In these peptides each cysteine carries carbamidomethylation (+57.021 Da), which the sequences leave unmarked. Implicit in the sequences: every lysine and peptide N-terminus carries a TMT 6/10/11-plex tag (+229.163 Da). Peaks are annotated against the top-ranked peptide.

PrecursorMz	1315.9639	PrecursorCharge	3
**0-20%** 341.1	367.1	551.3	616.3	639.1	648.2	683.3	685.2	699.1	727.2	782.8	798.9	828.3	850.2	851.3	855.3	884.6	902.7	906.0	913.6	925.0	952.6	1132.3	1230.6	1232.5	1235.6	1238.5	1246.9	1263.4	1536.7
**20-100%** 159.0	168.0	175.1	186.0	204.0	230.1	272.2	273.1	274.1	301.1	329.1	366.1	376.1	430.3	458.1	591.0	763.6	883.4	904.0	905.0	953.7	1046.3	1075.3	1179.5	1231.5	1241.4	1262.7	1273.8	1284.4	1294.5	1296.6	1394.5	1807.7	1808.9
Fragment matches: no assignments
Leading candidate: no peptide assigned
Neutral mass: 3944.870 Da

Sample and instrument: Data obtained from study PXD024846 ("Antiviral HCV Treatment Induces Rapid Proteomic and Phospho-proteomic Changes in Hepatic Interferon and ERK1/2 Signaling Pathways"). Species of origin: Homo sapiens. Sample conditions: material: liver biopsy; clinical group: chronic hepatitis C virus infection; treatment: before and after direct-acting antiviral therapy mixed in TMT plex. The instrument in this experiment was Orbitrap Fusion. Fragments were measured at unit resolution, so match them within 0.5 m/z.